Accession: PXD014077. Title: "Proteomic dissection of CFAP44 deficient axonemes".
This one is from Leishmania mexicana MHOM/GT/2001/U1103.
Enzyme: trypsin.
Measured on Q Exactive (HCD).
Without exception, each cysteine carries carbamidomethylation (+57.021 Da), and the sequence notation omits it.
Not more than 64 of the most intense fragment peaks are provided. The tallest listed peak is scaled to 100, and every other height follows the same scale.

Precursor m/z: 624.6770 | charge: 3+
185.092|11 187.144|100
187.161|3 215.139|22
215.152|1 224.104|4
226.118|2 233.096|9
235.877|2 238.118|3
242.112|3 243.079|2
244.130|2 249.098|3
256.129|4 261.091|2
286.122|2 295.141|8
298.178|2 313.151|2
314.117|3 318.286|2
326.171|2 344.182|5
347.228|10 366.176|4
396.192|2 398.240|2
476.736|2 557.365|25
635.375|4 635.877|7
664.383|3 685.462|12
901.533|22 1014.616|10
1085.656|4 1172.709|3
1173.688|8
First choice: TIEMAGPSAITDKPISLK
P(correct): 0.99
Error: +0.9 ppm
Backbone bonds with an ion: 9 of 17
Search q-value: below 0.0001
Protein match: GTP-binding protein (LMXM_08_29_2200, E9ALK3)
Position in protein: 104-121
Taxon: Leishmania mexicana
Neutral mass: 1871.009 Da
Matched peaks: 185.092 internal-PS, 187.144 a2, 215.139 b2, 224.104 internal-GPS-18, 226.118 internal-AGP, 233.096 internal-EM-28, 238.118 internal-PSA-18, 242.112 internal-GPS, 243.079 internal-EM-18, 244.130 internal-DK, 256.129 internal-PSA, 261.091 internal-EM, 298.178 internal-PIS, 313.151 internal-AGPS, 326.171 b3-18, 344.182 b3, 347.228 y3, 557.365 y5, 635.375 y12(2+), 685.462 y6, 901.533 y8, 1014.616 y9, 1085.656 y10